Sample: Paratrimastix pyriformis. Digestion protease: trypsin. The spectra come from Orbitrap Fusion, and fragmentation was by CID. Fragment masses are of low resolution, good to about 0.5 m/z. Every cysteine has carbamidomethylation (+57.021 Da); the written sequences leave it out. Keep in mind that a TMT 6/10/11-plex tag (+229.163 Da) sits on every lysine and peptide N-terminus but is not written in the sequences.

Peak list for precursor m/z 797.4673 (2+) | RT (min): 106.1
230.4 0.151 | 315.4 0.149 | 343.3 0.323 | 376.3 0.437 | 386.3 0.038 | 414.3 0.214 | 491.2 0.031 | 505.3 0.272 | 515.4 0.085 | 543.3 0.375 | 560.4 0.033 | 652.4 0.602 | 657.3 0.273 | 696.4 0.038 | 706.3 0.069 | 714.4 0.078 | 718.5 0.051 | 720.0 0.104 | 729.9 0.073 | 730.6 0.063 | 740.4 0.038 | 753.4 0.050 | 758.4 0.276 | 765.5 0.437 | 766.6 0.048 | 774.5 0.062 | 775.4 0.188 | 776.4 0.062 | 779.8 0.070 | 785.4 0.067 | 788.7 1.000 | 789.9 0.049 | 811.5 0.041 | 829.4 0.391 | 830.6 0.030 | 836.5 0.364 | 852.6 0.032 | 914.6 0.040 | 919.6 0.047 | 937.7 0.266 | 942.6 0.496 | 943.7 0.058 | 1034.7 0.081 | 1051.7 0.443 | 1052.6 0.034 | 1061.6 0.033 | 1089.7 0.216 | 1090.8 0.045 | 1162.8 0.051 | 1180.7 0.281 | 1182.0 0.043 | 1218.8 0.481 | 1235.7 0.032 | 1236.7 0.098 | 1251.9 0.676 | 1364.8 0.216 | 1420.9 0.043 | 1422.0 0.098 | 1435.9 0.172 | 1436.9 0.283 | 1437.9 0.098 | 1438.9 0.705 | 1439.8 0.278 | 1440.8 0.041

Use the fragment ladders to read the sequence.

Neutral precursor mass: 1592.920 Da, from m/z 797.4673 at charge 2+.

y ions read from the C-terminal end; the starting point is water plus a proton (19.018):
y1 376.3: +357.3 = K(+229.16)
y2 505.3: +129.0 = E
y3 652.4: +147.1 = F
y4 765.5: +113.1 = L/I
y5 836.5: +71.0 = A
y6 937.7: +101.2 = T
y7 1051.7: +114.0 = N
y8 1180.7: +129.0 = E
y9 1251.9: +71.2 = A
From the final y ion to the whole peptide (MH+): 342.0 = L/I with the terminal +229.16

With a proton (1.007) as the starting point, the b ladder from the N-terminus reads:
b1 343.3: +342.3 = L/I with the terminal +229.16
b2 414.3: +71.0 = A
b3 543.3: +129.0 = E
b4 657.3: +114.0 = N
b5 758.4: +101.1 = T
b6 829.4: +71.0 = A
b7 942.6: +113.2 = L/I
b8 1089.7: +147.1 = F
b9 1218.8: +129.1 = E
Final b -> MH+ less water: 357.1 = K(+229.16)

The matched sequence, LAENTALFEK, has a theoretical mass of 1592.918 Da. The mass differences alone cannot distinguish L from I.

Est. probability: 0.99
Peaks accounted for: 376.3 -> y(1) +K | 505.3 -> y(2) +E | 652.4 -> y(3) +F | 765.5 -> y(4) +L | 836.5 -> y(5) +A | 937.7 -> y(6) +T | 1051.7 -> y(7) +N | 1180.7 -> y(8) +E | 1251.9 -> y(9) +A | 343.3 -> b(1) +L | 414.3 -> b(2) +A | 543.3 -> b(3) +E | 657.3 -> b(4) +N | 758.4 -> b(5) +T | 829.4 -> b(6) +A | 942.6 -> b(7) +L | 1089.7 -> b(8) +F | 1218.8 -> b(9) +E | 919.6 -> y(6)-H2O | 1034.7 -> y(7)-NH3 | 1162.8 -> y(8)-H2O | 740.4 -> b(5)-H2O | 811.5 -> b(6)-H2O | 315.4 -> a(1) | 386.3 -> a(2) | 515.4 -> a(3) | 730.6 -> a(5) | 914.6 -> a(7) | 1061.6 -> a(8) | 788.7 -> precursor-H2O(2+) | 766.6 -> y(4) 13C | 830.6 -> b(6) 13C | 943.7 -> b(7) 13C | 1052.6 -> y(7) 13C | 1090.8 -> b(8) 13C